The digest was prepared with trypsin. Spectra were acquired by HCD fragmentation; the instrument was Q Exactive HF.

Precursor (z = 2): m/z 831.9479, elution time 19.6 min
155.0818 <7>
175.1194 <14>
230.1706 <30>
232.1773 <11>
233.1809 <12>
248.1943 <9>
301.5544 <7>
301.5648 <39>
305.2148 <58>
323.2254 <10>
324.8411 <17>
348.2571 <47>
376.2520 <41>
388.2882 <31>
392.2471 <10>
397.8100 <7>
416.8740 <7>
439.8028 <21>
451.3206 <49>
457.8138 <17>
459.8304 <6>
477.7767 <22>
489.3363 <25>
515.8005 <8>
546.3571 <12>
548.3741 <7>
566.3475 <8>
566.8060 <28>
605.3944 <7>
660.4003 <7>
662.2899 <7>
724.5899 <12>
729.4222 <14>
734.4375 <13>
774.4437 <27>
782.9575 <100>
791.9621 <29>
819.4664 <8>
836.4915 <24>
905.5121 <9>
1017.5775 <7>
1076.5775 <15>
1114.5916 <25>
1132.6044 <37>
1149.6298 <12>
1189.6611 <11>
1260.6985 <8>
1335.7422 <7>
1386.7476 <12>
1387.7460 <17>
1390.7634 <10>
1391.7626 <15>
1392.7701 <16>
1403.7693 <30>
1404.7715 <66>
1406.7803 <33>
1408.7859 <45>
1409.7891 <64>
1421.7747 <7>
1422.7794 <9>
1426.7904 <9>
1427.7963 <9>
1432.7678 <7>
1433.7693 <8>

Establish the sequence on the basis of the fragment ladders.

The precursor has m/z 831.9479 and charge 2+, which gives a neutral mass of 1661.881 Da.

y series read C-terminus first; origin at water plus a proton (19.018):
y1 451.3206: +432.3028 = K(+304.21)
y2 566.3475: +115.0269 = D
y4 836.4915: +270.1440 = a gap consistent with N + R
Remainder from the last y ion to MH+: 826.40 = residues not identified by this step

b ladder, starting at 1.007 for a proton, read from the N-terminus:
b1 376.2520: +375.2447 = A with the terminal +304.21
b2 489.3363: +113.0843 = L/I
b3 546.3571: +57.0208 = G
b4 660.4003: +114.0432 = N

Across the two ladders, b 660.4003 to the complement of y 836.4915: 167.00 = S(+79.97)

Putting the steps together: (+304.21)-ALGNS(+79.97)[270.1440]DK(+304.21). This is not a full sequence. Mass does not tell L from I, so L stands for either.

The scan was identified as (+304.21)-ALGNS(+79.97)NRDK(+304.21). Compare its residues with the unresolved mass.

270.1440 Da is NR, whose residues add up to 270.144.
Its calculated mass is 1661.875 Da, and the precursor gives 1661.881.

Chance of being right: 99%
Ions assigned:
- 305.21: tag ion
- 348.26: a1
- 376.25: b1
- 451.32: y1
- 489.34: b2
- 546.36: b3
- 566.35: y2
- 660.40: b4
- 729.42: b5-H3PO4
- 782.96: prec-H3PO4^2+
- 819.47: y4-NH3
- 836.49: y4
- 905.51: y5-H3PO4
- 1076.58: y7-H3PO4
- 1114.59: b8-H3PO4
- 1189.66: y8-H3PO4